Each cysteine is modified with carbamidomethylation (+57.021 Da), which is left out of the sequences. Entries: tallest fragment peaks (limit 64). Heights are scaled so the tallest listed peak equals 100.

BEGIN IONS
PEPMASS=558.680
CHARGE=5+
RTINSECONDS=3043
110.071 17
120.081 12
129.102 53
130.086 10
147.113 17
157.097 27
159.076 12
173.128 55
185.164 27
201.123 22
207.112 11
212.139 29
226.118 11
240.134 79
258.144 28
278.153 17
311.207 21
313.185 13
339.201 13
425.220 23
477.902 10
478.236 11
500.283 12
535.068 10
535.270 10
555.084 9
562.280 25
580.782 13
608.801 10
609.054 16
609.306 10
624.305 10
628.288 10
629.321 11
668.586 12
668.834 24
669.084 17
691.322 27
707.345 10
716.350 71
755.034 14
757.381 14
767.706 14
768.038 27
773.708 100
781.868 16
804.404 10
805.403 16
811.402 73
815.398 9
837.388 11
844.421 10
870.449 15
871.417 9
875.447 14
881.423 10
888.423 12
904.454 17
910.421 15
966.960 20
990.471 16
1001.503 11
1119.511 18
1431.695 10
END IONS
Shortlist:
1. VGTVIGSN[+0.9840]KLEQMPSKEDAIEHFMK (prob. 90%)
2. VGTVIGSNKLEQMPSKEDAIEHFMK as its M+1 isotope (prob. 5%)
Deamidation and a 13C precursor both add about 1 Da.
Mods: deamidation on N8; Monoisotopic mass: 2788.3776 Da; Bonds covered: 17 of 24; From protein: Poly [ADP-ribose] polymerase 1 (PARP1, P09874); Residues: 592-616; Observed mass: 2788.364 Da; Residues whose order the peaks leave open: V1-G2, V4-G6, S7-K9, E11-Q12, P14-S15
Fragment matches, taking the likeliest candidate:
m/z 240.134: b_3-H2O
m/z 716.350: y_12++
m/z 173.128: int. TV-CO
m/z 129.102: a_2
m/z 258.144: b_3
m/z 691.322: y_5
m/z 157.097: b_2
m/z 562.280: y_4
m/z 425.220: y_3
m/z 201.123: int. TV
m/z 966.960: y_16++
m/z 1119.511: y_9
m/z 147.113: y_1
m/z 278.153: y_2
m/z 110.071: imm(H)
m/z 990.471: y_8
m/z 781.868: y_13++
m/z 910.421: y_15++
m/z 755.034: y_19+++
m/z 875.447: y_7
m/z 313.185: int. PSK
m/z 339.201: b_4-H2O
m/z 159.076: int. GT
m/z 120.081: imm(F)
m/z 478.236: y_12+++ isotope
m/z 837.388: y_14-NH3++
m/z 1431.695: y_12
m/z 130.086: y_1-NH3
m/z 477.902: y_12+++
m/z 624.305: y_10++
m/z 628.288: int. PSKEDA
m/z 707.345: y_12-H2O++
m/z 804.404: y_6
m/z 555.084: precursor-H2O^5

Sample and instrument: Species of origin: Homo sapiens. The enzyme used for digestion was trypsin. Fragment ions were generated by HCD.